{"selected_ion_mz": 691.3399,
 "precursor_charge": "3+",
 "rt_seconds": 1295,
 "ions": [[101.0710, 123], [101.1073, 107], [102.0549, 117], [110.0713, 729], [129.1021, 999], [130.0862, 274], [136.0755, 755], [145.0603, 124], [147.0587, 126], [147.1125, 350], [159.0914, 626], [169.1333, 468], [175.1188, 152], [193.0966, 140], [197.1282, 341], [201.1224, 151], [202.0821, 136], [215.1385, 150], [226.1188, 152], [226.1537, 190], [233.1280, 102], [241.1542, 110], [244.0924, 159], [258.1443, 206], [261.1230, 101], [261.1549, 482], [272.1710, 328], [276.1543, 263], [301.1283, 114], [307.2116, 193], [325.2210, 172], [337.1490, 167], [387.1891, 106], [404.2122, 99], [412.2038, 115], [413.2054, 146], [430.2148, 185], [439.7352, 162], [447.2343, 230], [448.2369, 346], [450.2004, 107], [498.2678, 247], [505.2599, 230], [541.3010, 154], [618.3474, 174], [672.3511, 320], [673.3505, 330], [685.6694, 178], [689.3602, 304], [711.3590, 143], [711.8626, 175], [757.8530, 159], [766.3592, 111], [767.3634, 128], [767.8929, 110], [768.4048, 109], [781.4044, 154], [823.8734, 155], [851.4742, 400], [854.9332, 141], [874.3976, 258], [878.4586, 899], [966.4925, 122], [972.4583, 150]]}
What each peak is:
y1: 147.1125
y2: 276.1543
y3: 404.2122
y4: 505.2599
y5: 618.3474
y6: 781.4044
y7: 878.4586
y7++: 439.7352
y12++: 766.3592
y13++: 823.8734
y14++: 874.3976
y16++: 972.4583
b2: 226.1537
b3: 325.2210
b5: 541.3010
y1-H2O: 129.1021
y1-NH3: 130.0862
y2-H2O: 258.1443
y3-NH3: 387.1891
y12-NH3++: 757.8530
b3-H2O: 307.2116
a1: 101.1073
p-NH3+++: 685.6694
int. PV-CO: 169.1333
int. PV: 197.1282
int. VT: 201.1224
int. LT: 215.1385
int. PY-CO: 233.1280
int. N(+0.98)Q: 244.0924
int. PY: 261.1230
Q immonium: 101.0710
E immonium: 102.0549
H immonium: 110.0713
Y immonium: 136.0755
Top hit: KPVTN(+0.98)QVEC(+57.02)HPYLTQEK - good, 95%
Modifications: deamidation on N5 and carbamidomethylation on C9
Calculated mass: 2071.0044 Da
Precursor error: -3.2 ppm
Intensity explained: 59%
Bond coverage: 12 of 16
Precursor neutral mass: 2070.998 Da

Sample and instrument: The biological material was derived from Homo sapiens. Conditions of this sample: run type: fraction series; strain: MHCC97H; material: cells; health: hepatocellular carcinoma; method: Q Exactive, data-dependent LC-MS/MS. Peptides were fragmented with HCD.